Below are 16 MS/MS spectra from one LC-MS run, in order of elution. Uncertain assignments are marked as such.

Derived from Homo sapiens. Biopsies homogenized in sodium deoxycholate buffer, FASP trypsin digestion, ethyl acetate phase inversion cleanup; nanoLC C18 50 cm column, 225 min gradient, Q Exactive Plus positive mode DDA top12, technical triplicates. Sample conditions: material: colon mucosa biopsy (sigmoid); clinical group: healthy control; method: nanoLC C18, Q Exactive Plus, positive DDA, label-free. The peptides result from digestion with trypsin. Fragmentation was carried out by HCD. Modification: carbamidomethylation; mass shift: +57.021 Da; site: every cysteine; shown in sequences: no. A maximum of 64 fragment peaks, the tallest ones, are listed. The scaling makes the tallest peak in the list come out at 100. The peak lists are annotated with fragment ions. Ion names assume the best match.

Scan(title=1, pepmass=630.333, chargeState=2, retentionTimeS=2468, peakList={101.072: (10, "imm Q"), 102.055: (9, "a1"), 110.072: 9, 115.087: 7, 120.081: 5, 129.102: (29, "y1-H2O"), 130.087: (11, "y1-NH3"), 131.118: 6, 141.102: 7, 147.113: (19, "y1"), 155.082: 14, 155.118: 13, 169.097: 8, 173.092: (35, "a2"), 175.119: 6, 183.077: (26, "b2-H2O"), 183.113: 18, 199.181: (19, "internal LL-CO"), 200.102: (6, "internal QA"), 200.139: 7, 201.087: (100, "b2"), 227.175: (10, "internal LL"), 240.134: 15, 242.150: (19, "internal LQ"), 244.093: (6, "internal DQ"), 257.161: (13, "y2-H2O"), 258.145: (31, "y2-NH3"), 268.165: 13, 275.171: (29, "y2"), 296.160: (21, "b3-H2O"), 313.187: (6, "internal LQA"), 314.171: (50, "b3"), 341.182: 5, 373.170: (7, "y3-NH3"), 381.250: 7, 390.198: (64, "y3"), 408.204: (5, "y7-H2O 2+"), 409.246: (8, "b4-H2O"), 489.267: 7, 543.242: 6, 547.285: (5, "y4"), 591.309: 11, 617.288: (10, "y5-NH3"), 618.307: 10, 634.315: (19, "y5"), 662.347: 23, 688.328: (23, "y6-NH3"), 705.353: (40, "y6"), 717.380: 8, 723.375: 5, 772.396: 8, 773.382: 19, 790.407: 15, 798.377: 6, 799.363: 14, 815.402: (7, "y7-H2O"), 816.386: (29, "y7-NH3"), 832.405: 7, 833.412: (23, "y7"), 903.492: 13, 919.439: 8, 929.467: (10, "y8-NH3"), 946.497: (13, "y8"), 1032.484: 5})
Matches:
* EALLQASR(+0.98)DQK (good)
* EALLQASRDQ(+0.98)K (speculative)
The fragments leave the site open.

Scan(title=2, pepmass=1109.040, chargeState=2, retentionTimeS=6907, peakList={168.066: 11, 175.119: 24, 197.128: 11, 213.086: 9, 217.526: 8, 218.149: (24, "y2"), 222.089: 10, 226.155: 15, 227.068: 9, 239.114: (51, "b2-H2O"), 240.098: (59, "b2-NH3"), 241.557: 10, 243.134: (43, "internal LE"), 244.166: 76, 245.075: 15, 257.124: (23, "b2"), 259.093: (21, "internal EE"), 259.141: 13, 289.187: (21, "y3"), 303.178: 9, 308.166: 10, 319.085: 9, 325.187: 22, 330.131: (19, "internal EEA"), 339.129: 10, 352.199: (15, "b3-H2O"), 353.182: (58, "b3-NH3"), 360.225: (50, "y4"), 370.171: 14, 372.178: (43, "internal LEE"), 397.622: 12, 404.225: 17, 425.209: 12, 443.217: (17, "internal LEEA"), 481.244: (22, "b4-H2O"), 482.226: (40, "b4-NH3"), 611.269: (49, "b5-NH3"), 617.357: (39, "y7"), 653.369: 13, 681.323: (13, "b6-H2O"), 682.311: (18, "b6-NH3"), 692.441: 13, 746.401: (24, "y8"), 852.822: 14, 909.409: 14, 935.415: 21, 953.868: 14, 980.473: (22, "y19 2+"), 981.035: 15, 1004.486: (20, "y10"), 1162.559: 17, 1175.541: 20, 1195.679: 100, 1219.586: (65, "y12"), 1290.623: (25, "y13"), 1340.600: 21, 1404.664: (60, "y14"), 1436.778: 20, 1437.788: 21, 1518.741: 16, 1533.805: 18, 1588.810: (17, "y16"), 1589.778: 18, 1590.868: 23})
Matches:
* QQLEEALNASQEEEGSLAAAK as its M+1 isotope (good)

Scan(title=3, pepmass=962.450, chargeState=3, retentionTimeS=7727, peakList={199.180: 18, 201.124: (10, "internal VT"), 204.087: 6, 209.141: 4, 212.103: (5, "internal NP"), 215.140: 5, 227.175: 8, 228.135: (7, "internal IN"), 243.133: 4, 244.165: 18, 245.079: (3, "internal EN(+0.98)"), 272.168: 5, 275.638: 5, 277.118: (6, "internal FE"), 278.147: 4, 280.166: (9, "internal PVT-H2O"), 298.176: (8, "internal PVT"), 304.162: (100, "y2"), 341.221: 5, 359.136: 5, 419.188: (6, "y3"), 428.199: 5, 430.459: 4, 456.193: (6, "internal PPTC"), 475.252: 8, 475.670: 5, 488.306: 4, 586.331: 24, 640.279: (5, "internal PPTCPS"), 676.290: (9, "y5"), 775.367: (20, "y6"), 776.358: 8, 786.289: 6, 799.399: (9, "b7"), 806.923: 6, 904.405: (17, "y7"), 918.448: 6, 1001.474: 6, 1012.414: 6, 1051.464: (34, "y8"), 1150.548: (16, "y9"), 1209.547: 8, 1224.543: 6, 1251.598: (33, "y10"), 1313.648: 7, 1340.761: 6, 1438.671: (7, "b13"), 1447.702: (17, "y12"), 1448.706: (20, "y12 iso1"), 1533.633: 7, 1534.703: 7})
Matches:
* VKDINDNPPTCPSPVTVFEVQEN(+0.98)ER (good)

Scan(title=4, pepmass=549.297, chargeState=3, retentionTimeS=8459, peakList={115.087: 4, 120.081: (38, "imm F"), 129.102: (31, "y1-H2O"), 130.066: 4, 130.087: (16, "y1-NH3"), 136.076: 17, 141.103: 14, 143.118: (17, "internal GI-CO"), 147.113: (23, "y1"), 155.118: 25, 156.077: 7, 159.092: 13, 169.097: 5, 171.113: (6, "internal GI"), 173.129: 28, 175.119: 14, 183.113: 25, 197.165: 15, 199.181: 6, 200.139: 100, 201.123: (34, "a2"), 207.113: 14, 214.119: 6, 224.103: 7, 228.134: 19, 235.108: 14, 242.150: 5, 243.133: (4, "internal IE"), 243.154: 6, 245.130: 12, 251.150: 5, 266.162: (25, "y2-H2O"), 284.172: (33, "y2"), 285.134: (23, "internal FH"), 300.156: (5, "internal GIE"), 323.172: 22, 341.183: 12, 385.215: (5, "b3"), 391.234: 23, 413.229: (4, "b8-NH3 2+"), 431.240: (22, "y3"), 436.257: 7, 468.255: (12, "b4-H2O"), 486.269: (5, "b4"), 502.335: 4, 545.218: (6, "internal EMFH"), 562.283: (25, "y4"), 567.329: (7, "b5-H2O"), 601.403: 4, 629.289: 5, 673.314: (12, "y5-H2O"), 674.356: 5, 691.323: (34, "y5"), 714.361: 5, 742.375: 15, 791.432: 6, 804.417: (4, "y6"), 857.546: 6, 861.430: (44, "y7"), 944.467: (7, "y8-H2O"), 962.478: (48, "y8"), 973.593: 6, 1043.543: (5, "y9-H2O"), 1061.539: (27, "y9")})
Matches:
* N(+0.98)IRTVVTGIEMFHK (tentative)
* NIR(+0.98)TVVTGIEMFHK (tentative)
The fragments leave the site open.

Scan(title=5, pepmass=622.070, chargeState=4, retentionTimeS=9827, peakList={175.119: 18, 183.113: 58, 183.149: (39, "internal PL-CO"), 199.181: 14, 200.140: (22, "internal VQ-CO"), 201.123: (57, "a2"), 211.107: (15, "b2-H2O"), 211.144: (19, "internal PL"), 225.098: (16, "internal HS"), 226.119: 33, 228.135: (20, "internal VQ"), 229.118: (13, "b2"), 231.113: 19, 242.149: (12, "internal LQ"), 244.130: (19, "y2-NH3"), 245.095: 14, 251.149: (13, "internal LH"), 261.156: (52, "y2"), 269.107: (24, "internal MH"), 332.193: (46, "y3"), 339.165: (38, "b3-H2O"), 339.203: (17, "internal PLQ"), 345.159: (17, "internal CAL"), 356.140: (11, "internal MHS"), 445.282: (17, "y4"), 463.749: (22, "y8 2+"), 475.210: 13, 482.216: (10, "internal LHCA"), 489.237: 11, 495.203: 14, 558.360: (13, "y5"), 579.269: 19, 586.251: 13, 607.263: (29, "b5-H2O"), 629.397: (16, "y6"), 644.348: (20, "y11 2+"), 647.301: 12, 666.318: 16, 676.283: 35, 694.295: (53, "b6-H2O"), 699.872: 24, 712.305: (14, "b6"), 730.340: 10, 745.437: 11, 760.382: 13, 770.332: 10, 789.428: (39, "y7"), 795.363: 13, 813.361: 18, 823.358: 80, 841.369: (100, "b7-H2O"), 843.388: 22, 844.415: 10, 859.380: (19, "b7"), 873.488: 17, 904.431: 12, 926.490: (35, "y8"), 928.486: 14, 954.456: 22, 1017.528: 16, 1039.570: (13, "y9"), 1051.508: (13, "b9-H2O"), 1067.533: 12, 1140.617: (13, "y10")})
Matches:
* EVQMHSFPLQFTLHCALLANK as its M+1 isotope (good)

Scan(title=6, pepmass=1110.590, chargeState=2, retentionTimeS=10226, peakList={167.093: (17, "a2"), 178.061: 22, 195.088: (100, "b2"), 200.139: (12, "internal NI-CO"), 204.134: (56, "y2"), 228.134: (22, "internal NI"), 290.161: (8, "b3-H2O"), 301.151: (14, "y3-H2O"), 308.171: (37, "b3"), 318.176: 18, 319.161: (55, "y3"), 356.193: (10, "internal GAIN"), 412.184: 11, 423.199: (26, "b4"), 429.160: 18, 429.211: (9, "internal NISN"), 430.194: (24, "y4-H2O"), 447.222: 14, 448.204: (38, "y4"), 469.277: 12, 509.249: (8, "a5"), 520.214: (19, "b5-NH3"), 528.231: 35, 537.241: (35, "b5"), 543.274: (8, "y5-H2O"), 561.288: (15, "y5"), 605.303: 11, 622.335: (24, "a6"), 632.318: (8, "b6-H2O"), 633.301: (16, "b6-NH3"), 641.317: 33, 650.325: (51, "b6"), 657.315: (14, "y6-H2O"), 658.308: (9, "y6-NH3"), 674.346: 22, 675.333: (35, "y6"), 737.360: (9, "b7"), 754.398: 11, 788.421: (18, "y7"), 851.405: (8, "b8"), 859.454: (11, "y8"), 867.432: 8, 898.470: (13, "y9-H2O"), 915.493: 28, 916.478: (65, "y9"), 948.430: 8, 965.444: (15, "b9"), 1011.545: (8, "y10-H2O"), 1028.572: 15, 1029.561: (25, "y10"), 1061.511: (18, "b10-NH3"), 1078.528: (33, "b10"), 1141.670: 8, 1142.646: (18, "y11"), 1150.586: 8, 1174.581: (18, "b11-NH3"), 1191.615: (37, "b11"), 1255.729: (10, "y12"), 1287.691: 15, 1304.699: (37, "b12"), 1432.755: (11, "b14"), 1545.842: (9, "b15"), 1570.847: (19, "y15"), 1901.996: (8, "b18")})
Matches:
* GHLDNISNNLLIGAINIEN(+0.98)GK (firm)

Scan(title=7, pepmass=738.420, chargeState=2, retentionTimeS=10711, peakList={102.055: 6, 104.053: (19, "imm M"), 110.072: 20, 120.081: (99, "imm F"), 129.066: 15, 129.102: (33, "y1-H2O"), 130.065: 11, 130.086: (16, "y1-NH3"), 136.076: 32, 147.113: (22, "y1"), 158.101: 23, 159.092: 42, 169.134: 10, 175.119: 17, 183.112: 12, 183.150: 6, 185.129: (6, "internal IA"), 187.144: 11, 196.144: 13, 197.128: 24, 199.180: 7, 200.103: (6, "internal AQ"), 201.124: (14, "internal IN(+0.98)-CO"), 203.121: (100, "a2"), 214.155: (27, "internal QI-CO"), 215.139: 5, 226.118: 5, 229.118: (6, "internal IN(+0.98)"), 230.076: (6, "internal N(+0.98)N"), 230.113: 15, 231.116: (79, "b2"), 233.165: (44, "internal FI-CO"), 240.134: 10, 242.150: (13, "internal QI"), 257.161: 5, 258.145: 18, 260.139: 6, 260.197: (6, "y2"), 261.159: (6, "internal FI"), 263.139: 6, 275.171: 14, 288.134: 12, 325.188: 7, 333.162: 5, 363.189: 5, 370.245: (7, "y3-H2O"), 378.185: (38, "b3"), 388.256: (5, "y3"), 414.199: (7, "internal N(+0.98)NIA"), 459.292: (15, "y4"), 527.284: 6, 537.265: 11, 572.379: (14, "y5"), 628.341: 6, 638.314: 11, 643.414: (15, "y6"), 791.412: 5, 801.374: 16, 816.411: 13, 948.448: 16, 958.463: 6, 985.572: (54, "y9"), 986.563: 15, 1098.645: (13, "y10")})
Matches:
* MVFIN(+0.98)NIALAQIK (tentative)
* MVFINN(+0.98)IALAQIK (tentative)
The fragments leave the site open.

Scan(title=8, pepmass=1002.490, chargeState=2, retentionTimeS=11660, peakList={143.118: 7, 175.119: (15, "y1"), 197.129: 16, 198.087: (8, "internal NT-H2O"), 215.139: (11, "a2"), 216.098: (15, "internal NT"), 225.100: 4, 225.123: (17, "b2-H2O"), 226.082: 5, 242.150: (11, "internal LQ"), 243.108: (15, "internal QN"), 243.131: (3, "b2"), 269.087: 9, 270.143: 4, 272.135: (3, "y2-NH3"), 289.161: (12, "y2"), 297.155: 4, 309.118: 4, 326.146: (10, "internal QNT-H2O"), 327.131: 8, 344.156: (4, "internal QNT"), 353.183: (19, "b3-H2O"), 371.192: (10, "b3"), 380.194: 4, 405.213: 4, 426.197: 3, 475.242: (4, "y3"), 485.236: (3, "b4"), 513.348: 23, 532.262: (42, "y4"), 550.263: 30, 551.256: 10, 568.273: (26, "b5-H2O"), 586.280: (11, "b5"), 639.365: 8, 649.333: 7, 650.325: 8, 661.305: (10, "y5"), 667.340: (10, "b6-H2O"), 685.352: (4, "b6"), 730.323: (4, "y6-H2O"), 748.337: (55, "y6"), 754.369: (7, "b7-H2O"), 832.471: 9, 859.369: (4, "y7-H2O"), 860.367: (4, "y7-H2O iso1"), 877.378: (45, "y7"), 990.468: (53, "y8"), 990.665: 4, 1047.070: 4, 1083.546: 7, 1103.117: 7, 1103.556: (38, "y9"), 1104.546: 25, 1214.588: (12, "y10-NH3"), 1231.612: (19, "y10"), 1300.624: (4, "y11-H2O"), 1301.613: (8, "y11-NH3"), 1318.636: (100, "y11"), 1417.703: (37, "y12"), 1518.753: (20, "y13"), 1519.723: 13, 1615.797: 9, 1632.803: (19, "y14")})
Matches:
* ELQNTVSQLLESEGWNR as its M+1 isotope (good)

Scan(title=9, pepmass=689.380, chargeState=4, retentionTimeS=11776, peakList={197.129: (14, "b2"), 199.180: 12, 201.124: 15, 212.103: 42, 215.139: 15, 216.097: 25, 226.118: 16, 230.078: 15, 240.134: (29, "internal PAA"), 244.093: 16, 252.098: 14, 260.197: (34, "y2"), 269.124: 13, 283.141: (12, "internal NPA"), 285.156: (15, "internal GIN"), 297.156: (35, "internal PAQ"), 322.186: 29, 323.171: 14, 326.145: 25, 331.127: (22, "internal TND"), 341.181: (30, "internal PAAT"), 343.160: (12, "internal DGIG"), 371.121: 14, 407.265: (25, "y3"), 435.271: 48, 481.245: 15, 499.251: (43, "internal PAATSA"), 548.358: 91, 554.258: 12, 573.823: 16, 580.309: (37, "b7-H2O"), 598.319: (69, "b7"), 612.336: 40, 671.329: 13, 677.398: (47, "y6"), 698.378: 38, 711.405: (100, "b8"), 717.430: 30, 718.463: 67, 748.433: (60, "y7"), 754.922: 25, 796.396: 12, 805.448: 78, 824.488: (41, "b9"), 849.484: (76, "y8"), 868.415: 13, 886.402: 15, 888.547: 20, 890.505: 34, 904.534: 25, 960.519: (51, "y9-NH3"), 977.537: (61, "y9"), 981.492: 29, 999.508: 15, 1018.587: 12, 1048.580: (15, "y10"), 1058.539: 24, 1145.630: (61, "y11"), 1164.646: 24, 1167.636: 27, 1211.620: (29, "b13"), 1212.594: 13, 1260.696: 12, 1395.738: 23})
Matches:
* VPAATSAIITNDGIGINPAQTAGNVFLK as its M+1 isotope (good)

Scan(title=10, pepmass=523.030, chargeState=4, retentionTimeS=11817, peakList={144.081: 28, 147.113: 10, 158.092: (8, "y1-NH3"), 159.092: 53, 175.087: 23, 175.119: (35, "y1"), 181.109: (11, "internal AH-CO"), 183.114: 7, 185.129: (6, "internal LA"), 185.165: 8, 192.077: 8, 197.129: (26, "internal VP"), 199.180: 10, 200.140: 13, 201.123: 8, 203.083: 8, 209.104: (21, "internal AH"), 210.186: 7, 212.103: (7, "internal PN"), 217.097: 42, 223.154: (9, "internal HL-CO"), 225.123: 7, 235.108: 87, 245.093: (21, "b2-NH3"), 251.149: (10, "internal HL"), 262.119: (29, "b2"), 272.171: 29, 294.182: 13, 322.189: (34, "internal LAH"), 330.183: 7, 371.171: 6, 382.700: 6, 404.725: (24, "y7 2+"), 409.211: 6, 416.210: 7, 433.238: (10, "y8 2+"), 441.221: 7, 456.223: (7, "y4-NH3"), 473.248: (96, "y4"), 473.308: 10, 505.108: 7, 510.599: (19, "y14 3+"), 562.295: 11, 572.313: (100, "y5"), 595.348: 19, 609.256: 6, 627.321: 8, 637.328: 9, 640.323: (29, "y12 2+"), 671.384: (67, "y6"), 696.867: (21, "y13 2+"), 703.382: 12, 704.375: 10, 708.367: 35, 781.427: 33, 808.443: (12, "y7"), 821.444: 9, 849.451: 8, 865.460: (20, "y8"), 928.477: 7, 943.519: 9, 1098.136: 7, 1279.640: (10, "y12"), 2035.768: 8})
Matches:
* FNLLAHLADDLGHVVPNSR as its M+1 isotope (good)

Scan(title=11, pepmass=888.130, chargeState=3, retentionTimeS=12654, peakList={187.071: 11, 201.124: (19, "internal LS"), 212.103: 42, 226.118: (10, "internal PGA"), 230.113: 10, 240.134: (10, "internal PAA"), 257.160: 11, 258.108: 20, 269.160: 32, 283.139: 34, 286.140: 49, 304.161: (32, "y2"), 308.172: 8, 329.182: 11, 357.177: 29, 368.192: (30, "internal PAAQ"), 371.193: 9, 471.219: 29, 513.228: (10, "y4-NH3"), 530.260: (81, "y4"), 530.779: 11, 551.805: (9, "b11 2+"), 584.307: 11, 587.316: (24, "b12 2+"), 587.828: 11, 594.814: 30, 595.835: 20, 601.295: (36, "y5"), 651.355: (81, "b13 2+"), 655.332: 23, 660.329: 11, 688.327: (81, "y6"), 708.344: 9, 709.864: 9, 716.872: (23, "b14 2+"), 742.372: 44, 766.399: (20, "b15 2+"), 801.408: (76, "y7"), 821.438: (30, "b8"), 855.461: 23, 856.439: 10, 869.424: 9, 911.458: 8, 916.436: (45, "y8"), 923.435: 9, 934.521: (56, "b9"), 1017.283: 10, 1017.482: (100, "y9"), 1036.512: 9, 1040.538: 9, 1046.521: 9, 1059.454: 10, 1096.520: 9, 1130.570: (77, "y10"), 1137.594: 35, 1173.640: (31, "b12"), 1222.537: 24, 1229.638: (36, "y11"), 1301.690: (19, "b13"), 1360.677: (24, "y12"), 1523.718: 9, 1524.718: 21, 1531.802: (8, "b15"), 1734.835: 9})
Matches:
* LPGALMHTLPAAQMVITDLSAPEER as its M+1 isotope (good)

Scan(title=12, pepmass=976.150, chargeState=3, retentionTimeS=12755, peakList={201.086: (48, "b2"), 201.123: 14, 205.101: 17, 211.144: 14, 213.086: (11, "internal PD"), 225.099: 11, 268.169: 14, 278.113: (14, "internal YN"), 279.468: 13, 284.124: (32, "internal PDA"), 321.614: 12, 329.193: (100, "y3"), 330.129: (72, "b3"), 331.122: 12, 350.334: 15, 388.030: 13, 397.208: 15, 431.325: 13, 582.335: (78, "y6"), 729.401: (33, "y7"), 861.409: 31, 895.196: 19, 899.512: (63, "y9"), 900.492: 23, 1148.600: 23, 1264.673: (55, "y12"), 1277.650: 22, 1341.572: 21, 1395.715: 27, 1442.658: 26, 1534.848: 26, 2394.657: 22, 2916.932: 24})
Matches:
* AEEMGNPDASYNLGVLHLDGIFPGVPGR as its M+1 isotope (good)

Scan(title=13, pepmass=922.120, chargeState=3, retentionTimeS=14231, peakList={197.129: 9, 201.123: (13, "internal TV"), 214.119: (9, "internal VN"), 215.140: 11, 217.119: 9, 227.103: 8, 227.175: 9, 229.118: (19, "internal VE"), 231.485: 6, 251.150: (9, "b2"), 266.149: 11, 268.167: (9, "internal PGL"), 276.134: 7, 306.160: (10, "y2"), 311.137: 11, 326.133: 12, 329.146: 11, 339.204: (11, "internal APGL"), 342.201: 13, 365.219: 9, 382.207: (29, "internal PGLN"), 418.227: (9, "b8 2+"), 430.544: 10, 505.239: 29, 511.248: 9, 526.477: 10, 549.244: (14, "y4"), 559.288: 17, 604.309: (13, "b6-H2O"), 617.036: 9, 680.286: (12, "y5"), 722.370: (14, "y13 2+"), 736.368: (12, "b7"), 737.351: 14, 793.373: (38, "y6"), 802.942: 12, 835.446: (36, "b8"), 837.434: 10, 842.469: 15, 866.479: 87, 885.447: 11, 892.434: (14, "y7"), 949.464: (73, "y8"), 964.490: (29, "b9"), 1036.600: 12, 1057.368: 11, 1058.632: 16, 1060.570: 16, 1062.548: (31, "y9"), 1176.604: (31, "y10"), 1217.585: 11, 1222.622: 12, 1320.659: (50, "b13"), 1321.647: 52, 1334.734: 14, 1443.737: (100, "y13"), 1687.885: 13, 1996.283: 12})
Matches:
* HLGNTVNVEVDAAPGLNLGVIMNEMR as its M+1 isotope (good)

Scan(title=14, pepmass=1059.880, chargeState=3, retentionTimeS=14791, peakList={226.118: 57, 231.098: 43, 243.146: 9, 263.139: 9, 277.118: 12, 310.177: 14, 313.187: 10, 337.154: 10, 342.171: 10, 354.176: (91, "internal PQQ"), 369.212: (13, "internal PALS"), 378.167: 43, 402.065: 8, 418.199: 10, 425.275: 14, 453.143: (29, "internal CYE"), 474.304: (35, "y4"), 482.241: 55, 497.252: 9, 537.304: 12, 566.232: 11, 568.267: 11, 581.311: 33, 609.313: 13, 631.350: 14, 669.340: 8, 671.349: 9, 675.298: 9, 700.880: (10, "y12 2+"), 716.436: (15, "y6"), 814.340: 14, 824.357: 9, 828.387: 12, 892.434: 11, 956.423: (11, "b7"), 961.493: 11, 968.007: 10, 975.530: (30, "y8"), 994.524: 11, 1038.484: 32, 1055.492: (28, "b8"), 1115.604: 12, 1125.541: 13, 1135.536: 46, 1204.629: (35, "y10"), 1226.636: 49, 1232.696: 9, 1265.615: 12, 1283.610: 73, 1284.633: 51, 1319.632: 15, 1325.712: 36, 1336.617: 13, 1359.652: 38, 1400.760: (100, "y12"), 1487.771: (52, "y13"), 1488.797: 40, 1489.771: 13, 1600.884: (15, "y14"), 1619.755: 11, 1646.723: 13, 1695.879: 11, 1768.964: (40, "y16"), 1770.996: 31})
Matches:
* QLYCYEVVPQQPALSPVTQCVLESVLR as its M+1 isotope (good)

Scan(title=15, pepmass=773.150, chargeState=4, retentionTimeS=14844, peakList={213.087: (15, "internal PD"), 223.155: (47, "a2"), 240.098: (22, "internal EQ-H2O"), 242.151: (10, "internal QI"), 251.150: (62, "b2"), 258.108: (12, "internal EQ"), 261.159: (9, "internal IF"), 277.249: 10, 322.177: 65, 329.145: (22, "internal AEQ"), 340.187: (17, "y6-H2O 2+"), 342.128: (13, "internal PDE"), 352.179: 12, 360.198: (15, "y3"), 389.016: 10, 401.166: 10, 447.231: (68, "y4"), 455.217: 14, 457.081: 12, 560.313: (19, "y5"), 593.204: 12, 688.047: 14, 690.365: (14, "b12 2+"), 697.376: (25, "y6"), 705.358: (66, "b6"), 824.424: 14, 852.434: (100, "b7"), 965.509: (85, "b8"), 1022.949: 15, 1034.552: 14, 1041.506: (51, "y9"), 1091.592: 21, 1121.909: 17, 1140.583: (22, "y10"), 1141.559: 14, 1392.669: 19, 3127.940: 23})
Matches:
* HIPDEIFLLTAEQIAQEVSEQHLSQGR as its M+1 isotope (good)

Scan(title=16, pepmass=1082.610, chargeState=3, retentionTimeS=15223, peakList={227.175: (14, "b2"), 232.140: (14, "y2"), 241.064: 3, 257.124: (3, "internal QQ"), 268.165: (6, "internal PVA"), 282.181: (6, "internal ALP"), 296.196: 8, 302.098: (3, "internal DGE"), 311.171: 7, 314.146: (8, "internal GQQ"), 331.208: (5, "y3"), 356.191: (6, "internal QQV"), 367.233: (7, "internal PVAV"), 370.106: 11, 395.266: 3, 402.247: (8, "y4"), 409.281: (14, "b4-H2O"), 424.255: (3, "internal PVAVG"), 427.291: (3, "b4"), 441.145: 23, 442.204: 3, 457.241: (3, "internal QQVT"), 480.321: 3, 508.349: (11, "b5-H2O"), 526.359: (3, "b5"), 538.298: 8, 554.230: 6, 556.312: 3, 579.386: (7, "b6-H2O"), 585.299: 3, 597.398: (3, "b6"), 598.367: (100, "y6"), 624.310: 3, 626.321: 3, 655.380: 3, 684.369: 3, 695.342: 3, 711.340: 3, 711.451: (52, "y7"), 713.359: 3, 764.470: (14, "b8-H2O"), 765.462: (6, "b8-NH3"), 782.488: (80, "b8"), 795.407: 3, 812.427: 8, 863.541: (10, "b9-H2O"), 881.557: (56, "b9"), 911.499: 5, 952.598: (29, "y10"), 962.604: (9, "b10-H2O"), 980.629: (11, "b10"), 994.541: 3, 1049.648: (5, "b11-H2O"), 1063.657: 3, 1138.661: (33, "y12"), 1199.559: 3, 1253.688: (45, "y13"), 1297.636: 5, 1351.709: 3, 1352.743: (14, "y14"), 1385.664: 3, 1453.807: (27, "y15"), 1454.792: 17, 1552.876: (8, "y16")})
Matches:
* LLVTVAGQVVSLAQ(+0.98)GQQVTVDGEAVALPVAVGR (speculative)
* LLVTVAGQVVSLAQGQQ(+0.98)VTVDGEAVALPVAVGR (speculative)
* LLVTVAGQVVSLAQGQ(+0.98)QVTVDGEAVALPVAVGR (speculative)
* LLVTVAGQVVSLAQGQQVTVDGEAVALPVAVGR as its M+1 isotope (speculative)